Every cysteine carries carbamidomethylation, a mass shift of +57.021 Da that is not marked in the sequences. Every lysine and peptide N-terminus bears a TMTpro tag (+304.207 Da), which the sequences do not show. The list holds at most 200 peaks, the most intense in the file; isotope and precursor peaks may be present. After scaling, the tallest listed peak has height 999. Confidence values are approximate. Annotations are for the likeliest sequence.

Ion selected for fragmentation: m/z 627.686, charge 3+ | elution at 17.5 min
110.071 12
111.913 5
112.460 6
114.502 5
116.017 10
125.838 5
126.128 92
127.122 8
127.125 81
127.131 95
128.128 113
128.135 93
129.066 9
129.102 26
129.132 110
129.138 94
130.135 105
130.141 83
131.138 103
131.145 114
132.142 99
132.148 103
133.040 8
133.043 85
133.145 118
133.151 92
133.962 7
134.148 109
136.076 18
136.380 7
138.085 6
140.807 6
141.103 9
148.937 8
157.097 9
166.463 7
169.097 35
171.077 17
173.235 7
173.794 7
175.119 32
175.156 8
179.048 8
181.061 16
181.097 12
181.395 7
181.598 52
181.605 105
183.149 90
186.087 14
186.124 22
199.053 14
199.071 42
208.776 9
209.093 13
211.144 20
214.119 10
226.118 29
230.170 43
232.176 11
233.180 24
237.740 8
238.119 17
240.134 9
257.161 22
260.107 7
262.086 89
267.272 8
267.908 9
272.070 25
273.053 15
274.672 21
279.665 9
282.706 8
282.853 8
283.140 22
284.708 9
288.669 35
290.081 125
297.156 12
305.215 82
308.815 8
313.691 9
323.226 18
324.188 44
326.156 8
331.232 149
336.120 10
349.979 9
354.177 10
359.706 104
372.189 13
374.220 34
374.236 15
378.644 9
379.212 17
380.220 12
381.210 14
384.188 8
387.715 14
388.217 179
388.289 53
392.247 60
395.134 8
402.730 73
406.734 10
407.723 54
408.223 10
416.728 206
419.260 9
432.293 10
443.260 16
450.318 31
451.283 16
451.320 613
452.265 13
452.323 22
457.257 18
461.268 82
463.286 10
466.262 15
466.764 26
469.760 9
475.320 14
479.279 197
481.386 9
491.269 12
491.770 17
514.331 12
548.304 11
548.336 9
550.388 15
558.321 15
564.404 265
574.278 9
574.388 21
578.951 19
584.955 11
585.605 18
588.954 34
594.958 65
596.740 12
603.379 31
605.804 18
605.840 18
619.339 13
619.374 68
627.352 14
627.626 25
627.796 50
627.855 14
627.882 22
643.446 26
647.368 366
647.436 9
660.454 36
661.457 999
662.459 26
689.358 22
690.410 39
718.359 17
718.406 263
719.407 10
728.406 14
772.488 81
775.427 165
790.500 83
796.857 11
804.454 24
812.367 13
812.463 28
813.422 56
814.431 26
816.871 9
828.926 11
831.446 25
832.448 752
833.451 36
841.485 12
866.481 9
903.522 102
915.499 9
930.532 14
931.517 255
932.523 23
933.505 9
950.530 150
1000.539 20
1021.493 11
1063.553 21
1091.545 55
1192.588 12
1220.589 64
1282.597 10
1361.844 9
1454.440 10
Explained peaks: 451.320 = y1, 564.404 = y2, 282.706 = y2(2+), 661.457 = y3, 331.232 = y3(2+), 790.500 = y4, 950.530 = y5, 392.247 = b1, 479.279 = b2, 647.368 = b4, 718.406 = b5, 775.427 = b6, 832.448 = b7, 931.517 = b8, 1091.545 = b9, 1220.589 = b10, 643.446 = y3-18, 772.488 = y4-18, 933.505 = y5-17, 466.764 = y5-18(2+), 461.268 = b2-18, 558.321 = b3-18, 451.283 = a2, 548.336 = a3, 619.374 = a4, 690.410 = a5, 804.454 = a7, 903.522 = a8, 1063.553 = a9, 1192.588 = a10, 129.066 = int. AG, 129.102 = int. GV-28, 141.103 = int. PA-28, 157.097 = int. GV, 169.097 = int. PA, 183.149 = int. PL-28, 186.087 = int. AGG, 211.144 = int. PL, 214.119 = int. GGV, 240.134 = int. PAA, 260.107 = int. VC, 262.086 = int. CE-28, 272.070 = int. CE-18, 290.081 = int. CE, 297.156 = int. PAAG, 354.177 = int. PAAGG, 133.043 = Imm-C(cam), 305.215 = intact tag, 126.128 = reporter, 127.122 = reporter, 127.125 = reporter, 127.131 = reporter, 128.128 = reporter, 128.135 = reporter, 129.132 = reporter, 129.138 = reporter, 130.135 = reporter, 130.141 = reporter, 131.138 = reporter, 131.145 = reporter, 132.142 = reporter, 132.148 = reporter, 133.145 = reporter, 133.151 = reporter, 134.148 = reporter, 452.323 = y1 M+1, 662.459 = y3 M+1, 719.407 = b5 M+1, 833.451 = b7 M+1, 932.523 = b8 M+1
What it could be:
1) SSPAAGGVCEPLK, 99%
Mods: only the fixed ones | Molecular formula: C69[13C]14H139N17[15N]4O25S | Theoretical neutral mass: 1880.0323 Da | Intensity explained: 73% | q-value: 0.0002 | Precursor neutral mass: 1880.036 Da | Peptide ends: one end was not made by the enzyme

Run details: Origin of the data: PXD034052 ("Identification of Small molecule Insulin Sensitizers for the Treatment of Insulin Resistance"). The sample was prepared from Mus musculus. Experimental condition: multiplex: pooled TMTpro-16plex channels of mixed experimental conditions. Cleaved with trypsin. These are HCD spectra acquired on Orbitrap Eclipse.